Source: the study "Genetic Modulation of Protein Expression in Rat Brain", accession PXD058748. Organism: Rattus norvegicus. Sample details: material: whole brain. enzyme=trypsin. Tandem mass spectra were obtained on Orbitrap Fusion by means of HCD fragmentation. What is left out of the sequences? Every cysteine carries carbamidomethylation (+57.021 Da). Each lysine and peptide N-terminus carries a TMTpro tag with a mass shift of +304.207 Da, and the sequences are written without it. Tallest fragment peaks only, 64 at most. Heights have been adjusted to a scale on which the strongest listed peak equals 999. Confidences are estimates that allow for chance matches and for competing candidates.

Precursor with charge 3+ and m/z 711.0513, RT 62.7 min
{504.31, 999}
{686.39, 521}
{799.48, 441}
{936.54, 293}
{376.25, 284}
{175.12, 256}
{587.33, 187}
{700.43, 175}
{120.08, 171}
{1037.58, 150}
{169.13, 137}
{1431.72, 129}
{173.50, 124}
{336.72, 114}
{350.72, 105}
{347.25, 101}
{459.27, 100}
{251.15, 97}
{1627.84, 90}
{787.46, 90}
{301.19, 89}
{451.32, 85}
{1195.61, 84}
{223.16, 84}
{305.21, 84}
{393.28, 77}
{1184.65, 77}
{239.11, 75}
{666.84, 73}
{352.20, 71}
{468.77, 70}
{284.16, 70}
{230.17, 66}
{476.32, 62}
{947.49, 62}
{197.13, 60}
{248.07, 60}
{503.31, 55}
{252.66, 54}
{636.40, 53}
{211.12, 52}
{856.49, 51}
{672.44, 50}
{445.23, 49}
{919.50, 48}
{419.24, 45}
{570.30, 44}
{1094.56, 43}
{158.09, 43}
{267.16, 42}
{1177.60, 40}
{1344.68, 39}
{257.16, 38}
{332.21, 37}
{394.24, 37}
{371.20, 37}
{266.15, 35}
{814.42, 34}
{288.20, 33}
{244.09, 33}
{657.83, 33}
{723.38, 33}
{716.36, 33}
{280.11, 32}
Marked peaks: {"immonium F": 120.08, "y1-NH3": 158.09, "int(PV-CO)": 169.13, "y1": 175.12, "int(PV)": 197.13, "int(TH-CO)": 211.12, "int(HL-CO)": 223.16, "int(TH)": 239.11, "int(SC)": 248.07, "int(HL)": 251.15, "y2-NH3": 257.16, "int(PVS-H2O)": 266.15, "int(PVS)": 284.16, "whole tag": 305.21, "int(THL)": 352.20, "y3-NH3": 371.20, "b1": 376.25, "y4": 459.27, "y8^2": 468.77, "a2": 476.32, "b2": 504.31, "y5-NH3": 570.30, "y5": 587.33, "b9-H2O^2": 657.83, "b9^2": 666.84, "a4": 672.44, "y6": 686.39, "b4": 700.43, "y12^2": 716.36, "b10^2": 723.38, "b5": 787.46, "y7": 799.48, "y14^2": 814.42, "y8-NH3": 919.50, "y8": 936.54, "b6": 947.49, "y9": 1037.58, "b7": 1094.56, "b8-H2O": 1177.60, "y10": 1184.65, "b8": 1195.61, "y11": 1344.68, "y12": 1431.72, "y14": 1627.84}
Peptide: AQPVSCFTHLVQANVR
Reliability: very strong, 99%
Mods: only the fixed ones
Intensity explained: 81%
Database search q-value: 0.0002
Source protein: Voltage-dependent calcium channel subunit alpha-2/delta-2 (Cacna2d2, Q8CFG6)
Residues: 339-354
Taxon: Rattus norvegicus
Observed mass: 2130.132 Da
Stretches of unproven order: P3-V4, A13-V15